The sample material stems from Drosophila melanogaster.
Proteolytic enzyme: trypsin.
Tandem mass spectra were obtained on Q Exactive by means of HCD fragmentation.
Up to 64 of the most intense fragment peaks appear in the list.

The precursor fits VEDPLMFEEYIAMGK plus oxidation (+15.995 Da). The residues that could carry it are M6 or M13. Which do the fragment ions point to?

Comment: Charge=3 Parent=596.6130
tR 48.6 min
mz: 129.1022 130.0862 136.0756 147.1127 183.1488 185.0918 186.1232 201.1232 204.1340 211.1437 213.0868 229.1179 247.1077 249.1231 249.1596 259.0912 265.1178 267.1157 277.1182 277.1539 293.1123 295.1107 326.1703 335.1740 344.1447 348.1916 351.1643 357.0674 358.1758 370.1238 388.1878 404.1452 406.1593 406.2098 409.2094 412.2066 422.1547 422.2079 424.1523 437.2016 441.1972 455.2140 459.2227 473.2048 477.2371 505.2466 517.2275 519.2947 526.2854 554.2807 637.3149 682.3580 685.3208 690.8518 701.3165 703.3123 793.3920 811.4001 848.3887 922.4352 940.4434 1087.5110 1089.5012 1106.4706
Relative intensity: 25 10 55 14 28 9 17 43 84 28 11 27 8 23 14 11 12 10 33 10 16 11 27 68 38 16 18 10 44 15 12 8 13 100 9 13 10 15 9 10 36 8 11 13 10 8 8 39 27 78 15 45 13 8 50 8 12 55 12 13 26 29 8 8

ion(s): y3 at 335.1740, y4 at 406.2098 and y7 at 811.4001 | fits: M6 | does not fit: M13. The site of modification is M6; the peptide is VEDPLM(+15.99)FEEYIAMGK.

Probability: 0.99
Marked peaks: y1-H2O 129.1022; y1-NH3 130.0862; imm Y 136.0756; y1 147.1127; PL-CO internal 183.1488; DP-CO internal 185.0918; y2-H2O 186.1232; a2 201.1232; y2 204.1340; PL internal 211.1437; DP internal 213.0868; b2 229.1179; FE-CO internal 249.1231; YI-CO internal 249.1596; EE internal 259.0912; EY-CO internal 265.1178; M(+15.99)F-CO internal 267.1157; FE internal 277.1182; YI internal 277.1539; EY internal 293.1123; M(+15.99)F internal 295.1107; DPL internal 326.1703; y3 335.1740; b3 344.1447; YIA internal 348.1916; PLM(+15.99) internal 358.1758; EEY-H2O internal 404.1452; FEE internal 406.1593; y4 406.2098; EEY internal 422.1547; M(+15.99)FE internal 424.1523; b4 441.1972; EDPL internal 455.2140; DPLM(+15.99) internal 473.2048; EYIA internal 477.2371; PLM(+15.99)F internal 505.2466; y5 519.2947; a5 526.2854; b5 554.2807; b6-CH4SO 637.3149; y6 682.3580; b6 701.3165; y7-H2O 793.3920; y7 811.4001; b7 848.3887; y8-H2O 922.4352; y8 940.4434; y9 1087.5110; b9 1106.4706